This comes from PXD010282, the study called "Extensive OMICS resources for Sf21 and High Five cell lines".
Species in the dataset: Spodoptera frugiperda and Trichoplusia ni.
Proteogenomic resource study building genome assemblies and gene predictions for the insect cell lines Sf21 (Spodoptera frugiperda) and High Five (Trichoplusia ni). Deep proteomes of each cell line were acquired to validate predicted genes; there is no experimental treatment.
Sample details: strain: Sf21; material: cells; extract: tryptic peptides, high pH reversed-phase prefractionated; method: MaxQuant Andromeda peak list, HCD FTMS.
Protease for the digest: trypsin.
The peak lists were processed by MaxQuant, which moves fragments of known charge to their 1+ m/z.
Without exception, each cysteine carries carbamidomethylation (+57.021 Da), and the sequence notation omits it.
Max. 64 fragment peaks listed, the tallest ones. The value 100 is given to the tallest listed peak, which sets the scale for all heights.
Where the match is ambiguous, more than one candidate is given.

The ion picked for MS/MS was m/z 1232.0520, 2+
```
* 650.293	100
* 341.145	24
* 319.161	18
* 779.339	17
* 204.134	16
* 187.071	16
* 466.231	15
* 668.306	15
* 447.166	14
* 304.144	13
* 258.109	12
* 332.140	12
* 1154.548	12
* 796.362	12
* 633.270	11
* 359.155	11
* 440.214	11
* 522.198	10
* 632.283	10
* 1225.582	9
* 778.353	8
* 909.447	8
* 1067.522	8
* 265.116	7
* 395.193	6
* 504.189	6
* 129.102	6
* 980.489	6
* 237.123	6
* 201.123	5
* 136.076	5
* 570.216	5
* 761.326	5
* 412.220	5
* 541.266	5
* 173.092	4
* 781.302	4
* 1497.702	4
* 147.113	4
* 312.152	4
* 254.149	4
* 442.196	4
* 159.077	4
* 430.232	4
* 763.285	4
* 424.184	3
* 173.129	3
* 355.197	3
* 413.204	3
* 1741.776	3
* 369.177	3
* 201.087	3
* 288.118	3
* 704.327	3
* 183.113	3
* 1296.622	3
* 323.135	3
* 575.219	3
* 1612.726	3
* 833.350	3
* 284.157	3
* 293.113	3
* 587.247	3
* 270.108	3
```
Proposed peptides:
#1 GEATVTYEDSNAASSAIQW(ox)FDGK: fairly high, 90%
Modifications: oxidation on W19
Error: +0.8 ppm
Matched intensity: 73%
Bonds covered: 18 of 22
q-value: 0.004
Precursor neutral mass: 2462.089 Da
Peaks accounted for: 147.113 y1 | 204.134 y2 | 319.161 y3 | 466.231 y4 | 668.306 y5 | 796.362 y6 | 909.447 y7 | 980.489 y8 | 1067.522 y9 | 1154.548 y10 | 1225.582 y11 | 1296.622 y12 | 1497.702 y14 | 1612.726 y15 | 1741.776 y16 | 187.071 b2 | 258.109 b3 | 359.155 b4 | 129.102 y1-H2O | 650.293 y5-H2O | 778.353 y6-H2O | 779.339 y6-NH3 | 341.145 b4-H2O | 440.214 b5-H2O | 541.266 b6-H2O | 704.327 b7-H2O | 159.077 a2 | 173.092 int. AT | 173.129 int. TV-CO | 183.113 int. TV-H2O | 201.087 int. EA | 201.123 int. TV | 237.123 int. TY-CO | 265.116 int. TY | 293.113 int. YE | 522.198 int. W(ox)FDG | 136.076 immonium Y